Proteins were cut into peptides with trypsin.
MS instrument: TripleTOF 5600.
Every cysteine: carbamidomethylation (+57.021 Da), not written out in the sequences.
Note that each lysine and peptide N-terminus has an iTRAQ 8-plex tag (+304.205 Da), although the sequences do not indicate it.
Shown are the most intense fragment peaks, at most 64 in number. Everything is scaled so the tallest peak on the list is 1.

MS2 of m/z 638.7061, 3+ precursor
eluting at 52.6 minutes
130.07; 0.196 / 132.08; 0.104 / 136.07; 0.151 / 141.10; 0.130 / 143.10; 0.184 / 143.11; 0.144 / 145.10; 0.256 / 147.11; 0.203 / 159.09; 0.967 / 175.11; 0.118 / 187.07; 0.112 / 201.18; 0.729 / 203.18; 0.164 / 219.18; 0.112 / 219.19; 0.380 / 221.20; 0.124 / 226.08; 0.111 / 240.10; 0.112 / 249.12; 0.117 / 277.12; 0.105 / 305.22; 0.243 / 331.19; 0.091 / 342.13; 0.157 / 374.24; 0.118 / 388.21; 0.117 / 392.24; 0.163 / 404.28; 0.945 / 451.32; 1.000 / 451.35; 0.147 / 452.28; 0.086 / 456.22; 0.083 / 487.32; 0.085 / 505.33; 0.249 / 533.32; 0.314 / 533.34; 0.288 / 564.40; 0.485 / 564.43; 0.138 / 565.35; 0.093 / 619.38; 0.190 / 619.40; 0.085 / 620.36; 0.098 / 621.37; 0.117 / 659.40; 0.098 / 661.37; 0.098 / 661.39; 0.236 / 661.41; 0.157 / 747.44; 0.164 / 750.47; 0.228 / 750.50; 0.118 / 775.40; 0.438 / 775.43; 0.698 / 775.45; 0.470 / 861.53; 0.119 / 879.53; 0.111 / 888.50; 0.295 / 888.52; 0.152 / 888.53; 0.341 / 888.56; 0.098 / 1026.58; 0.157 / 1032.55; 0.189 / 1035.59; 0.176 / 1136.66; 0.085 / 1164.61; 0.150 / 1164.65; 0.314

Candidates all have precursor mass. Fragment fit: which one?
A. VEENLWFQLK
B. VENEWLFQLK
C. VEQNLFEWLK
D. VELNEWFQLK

Candidate C: VEQNLFEWLK.

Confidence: 99%
Identified fragments:
m/z 451.32: y1 +K
m/z 564.40: y2 +L
m/z 750.47: y3 +W
m/z 879.53: y4 +E
m/z 1026.58: y5 +F
m/z 404.28: b1 +V
m/z 533.32: b2 +E
m/z 661.39: b3 +Q
m/z 775.43: b4 +N
m/z 888.50: b5 +L
m/z 1035.59: b6 +F
m/z 1164.61: b7 +E
m/z 861.53: y4-H2O
m/z 505.33: a2